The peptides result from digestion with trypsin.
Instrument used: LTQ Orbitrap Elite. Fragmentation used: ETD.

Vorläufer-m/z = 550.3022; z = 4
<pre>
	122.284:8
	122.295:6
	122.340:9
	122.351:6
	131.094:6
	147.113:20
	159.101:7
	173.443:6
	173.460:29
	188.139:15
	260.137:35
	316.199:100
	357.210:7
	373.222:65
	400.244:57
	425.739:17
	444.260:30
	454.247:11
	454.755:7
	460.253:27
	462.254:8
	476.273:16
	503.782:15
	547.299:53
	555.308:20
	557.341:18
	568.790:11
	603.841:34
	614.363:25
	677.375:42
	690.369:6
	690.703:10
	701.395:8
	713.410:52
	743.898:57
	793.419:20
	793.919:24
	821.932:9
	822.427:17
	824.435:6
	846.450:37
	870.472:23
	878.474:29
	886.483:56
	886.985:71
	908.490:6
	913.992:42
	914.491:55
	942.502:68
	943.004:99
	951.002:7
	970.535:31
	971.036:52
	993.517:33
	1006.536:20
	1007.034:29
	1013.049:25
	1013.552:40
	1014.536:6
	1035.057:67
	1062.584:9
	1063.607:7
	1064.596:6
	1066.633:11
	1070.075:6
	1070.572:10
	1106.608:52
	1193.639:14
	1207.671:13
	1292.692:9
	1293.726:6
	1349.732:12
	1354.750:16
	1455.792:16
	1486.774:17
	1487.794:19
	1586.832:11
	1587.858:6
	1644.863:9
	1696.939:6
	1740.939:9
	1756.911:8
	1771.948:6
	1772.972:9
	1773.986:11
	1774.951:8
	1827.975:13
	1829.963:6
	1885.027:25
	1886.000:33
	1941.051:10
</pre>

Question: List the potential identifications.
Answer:
- IGQQLGMTFISVGHRPSLEK	high

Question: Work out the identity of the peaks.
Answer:
147.113,y1
476.273,y4
1771.948,y16
131.094,z1
260.137,z2
373.222,z3
460.253,z4
713.410,z6
357.210,z6^2+
425.739,z7^2+
454.247,z8^2+
503.782,z9^2+
547.299,z10^2+
603.841,z11^2+
677.375,z12^2+
793.419,z14^2+
878.474,z16^2+
942.502,z17^2+
188.139,c2
316.199,c3
444.260,c4
557.341,c5
614.363,c6
846.450,c8
993.517,c9
1106.608,c10
1193.639,c11
1292.692,c12
1349.732,c13
1486.774,c14
743.898,c14^2+
870.472,c16^2+
913.992,c17^2+
970.535,c18^2+
1035.057,c19^2+
690.369,c19^3+
1354.750,z12+1
1455.792,z13+1
1586.832,z14+1
690.703,c19^3+ iso1
793.919,z14^2+ iso1
914.491,c17^2+ iso1
943.004,z17^2+ iso1
971.036,c18^2+ iso1

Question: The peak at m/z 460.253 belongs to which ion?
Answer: Peak at m/z 460.253, assigned z4: the last 4 residues (SLEK), charge 1+.

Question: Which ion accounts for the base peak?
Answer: For m/z 316.199, the assignment is c3: the first 3 residues (IGQ), charge 1+.

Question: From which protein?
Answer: Lysosomal cobalamin transporter ABCD4 (Abcd4, O89016), residues 565 to 584.

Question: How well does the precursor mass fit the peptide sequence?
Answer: The theoretical value, m/z 550.2992, yields a relative error of +5.4 ppm.